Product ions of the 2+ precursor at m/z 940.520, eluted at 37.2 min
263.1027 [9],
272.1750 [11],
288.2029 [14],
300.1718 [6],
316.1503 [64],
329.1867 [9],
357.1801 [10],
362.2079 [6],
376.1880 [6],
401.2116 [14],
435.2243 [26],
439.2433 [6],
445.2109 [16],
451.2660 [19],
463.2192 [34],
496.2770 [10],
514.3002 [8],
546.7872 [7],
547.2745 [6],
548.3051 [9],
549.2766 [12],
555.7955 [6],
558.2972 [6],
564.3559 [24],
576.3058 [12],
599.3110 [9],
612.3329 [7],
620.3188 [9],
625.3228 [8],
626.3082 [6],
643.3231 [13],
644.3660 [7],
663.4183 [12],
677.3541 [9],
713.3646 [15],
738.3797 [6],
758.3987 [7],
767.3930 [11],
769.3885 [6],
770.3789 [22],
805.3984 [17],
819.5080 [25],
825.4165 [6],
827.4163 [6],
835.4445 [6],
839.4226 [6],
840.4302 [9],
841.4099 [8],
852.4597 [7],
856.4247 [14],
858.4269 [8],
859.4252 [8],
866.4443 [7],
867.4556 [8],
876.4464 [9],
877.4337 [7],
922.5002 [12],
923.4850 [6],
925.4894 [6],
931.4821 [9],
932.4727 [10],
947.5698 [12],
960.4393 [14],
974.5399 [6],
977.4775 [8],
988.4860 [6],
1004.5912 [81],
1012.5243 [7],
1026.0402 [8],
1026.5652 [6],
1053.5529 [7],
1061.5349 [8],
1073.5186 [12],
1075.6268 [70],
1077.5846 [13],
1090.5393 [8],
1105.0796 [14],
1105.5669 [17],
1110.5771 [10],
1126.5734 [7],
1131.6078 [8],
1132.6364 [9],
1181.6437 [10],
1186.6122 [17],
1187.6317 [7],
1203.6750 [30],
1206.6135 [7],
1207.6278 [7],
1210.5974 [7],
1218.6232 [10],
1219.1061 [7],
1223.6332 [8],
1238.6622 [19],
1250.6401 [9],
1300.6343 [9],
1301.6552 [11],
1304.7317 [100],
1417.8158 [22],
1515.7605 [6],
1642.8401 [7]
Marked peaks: 263.1027 [int. DF], 288.2029 [y2], 316.1503 [b3], 362.2079 [int. FIT], 376.1880 [int. LDF], 435.2243 [a4], 445.2109 [b4-H2O], 451.2660 [y3], 463.2192 [b4], 548.3051 [a5], 558.2972 [b5-H2O], 564.3559 [y4], 576.3058 [b5], 663.4183 [y5], 677.3541 [b6], 819.5080 [y7], 859.4252 [b8-NH3], 876.4464 [b8], 947.5698 [y8], 1004.5912 [y9], 1061.5349 [b10], 1075.6268 [y10], 1203.6750 [y11], 1304.7317 [y12], 1417.8158 [y13]
Plausible peptides:
* SLDFITQAGQGVVLYLR - secure
Modified residues: none
Elemental formula: C86H138N22O25
Monoisotopic mass: 1879.0203 Da
Share of listed intensity explained: 48%
Bond coverage: 12 of 16
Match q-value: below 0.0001
Organism: Myxococcus xanthus
Observed mass: 1879.025 Da
Residues whose order the peaks leave open: S1-D3, G11-V12, L16-R17

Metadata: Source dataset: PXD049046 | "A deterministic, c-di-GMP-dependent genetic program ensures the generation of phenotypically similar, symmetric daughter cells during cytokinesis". Source species: Myxococcus xanthus. Recorded for this sample: material: cells; treatment: biotin 100 µM and cephalexin 35 µg/ml; time: 4 h; medium: 1% CTT liquid medium; extract: streptavidin enrichment of biotinylated proteins, on-bead tryptic digest. Enzyme used for proteolysis: trypsin. Fragment spectra were generated by HCD and measured on Orbitrap Exploris 480.